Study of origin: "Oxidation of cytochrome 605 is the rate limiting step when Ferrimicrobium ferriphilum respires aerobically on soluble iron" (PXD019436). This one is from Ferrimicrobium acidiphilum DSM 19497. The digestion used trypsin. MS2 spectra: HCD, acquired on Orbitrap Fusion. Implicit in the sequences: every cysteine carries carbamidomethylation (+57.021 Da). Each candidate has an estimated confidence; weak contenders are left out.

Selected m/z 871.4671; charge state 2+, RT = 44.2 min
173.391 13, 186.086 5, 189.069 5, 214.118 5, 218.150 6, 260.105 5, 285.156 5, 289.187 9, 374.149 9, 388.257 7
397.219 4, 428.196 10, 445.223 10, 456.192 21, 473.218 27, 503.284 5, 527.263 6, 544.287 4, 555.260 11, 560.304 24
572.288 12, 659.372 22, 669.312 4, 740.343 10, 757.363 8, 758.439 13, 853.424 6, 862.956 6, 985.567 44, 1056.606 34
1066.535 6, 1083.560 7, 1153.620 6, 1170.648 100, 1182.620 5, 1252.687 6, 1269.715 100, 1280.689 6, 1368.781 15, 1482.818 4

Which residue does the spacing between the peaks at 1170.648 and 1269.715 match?
The residue matching the gap of 99.067 is valine (V), residue mass 99.068.

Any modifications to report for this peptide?
The answer is no.

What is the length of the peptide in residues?
Number of residues: 18.

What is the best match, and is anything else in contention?
GMANVVNALNVVGDVAAK (confidence 99%)

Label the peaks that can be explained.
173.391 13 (?), 186.086 5 (int(AN)), 189.069 5 (b2), 214.118 5 (int(NV)), 218.150 6 (y2), 260.105 5 (b3), 285.156 5 (int(ANV)), 289.187 9 (y3), 374.149 9 (b4), 388.257 7 (y4)
397.219 4 (?), 428.196 10 (?), 445.223 10 (a5), 456.192 21 (b5-NH3), 473.218 27 (b5), 503.284 5 (y5), 527.263 6 (?), 544.287 4 (a6), 555.260 11 (b6-NH3), 560.304 24 (y6)
572.288 12 (b6), 659.372 22 (y7), 669.312 4 (?), 740.343 10 (b8-NH3), 757.363 8 (b8), 758.439 13 (y8), 853.424 6 (b9-NH3), 862.956 6 (prec-NH3++), 985.567 44 (y10), 1056.606 34 (y11)
1066.535 6 (b11-NH3), 1083.560 7 (b11), 1153.620 6 (y12-NH3), 1170.648 100 (y12), 1182.620 5 (b12), 1252.687 6 (y13-NH3), 1269.715 100 (y13), 1280.689 6 (?), 1368.781 15 (y14), 1482.818 4 (y15)